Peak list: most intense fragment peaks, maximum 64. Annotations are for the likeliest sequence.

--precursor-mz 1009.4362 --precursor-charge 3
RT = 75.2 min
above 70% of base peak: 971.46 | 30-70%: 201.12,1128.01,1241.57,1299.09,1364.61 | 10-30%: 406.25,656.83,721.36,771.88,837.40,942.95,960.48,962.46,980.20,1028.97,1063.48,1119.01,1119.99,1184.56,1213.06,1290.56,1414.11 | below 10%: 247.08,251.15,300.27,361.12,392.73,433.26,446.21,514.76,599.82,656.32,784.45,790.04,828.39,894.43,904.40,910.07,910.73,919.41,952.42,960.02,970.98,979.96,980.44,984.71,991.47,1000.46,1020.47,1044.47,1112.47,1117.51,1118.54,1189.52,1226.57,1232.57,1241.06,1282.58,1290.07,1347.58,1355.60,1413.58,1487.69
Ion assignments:
971.46 → y17^2+
1364.61 → y25-98^2+
1241.57 → y23-98^2+
1128.01 → y20-98^2+
201.12 → b2
1299.09 → y24-98^2+
1063.48 → y19-98^2+
1290.56 → y23^2+
942.95 → y16^2+
771.88 → y13^2+
656.83 → y11^2+
1184.56 → y21-98^2+
1213.06 → y22-98^2+
1028.97 → y18^2+
837.40 → y14^2+
721.36 → y12^2+
962.46 → y17-18^2+
406.25 → y3
1413.58 → y25^2+
784.45 → y6
1112.47 → y19^2+
599.82 → y10^2+
361.12 → int MDGG
247.08 → int MD
894.43 → y15^2+
514.76 → y8^2+
392.73 → y6^2+
1020.47 → y18-17^2+
828.39 → y14-18^2+
656.32 → b7-18
Best match: TVMDGGLES(ph)DGPNMTENGLEDESR(+6)PQR(+6) 0.99
Formula: C104[13C]12H189N36O52PS2 | Monoisotopic mass: 3025.2833 Da | Error: +1.1 ppm | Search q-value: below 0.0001 | From protein: RNA-binding protein FXR2 (FXR2, P51116) | Position in protein: 558-584 | Organism: Homo sapiens | Observed mass: 3025.287 Da | Order not fixed by the main ion series: T1-V2, M3-D4, G5-E8, G18-L19, E20-D21, E22-R24, P25-R27

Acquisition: The biological source of the sample is Homo sapiens. Recorded for this sample: strain: Jurkat (CD22BBz CAR clone) co-incubated with NALM6; material: cells; time: 15 min co-incubation; extract: phosphopeptides (TiO2 and Fe-NTA enrichment); fraction: high pH fraction 5. Digested with trypsin. Acquired on Q Exactive HF-X with HCD.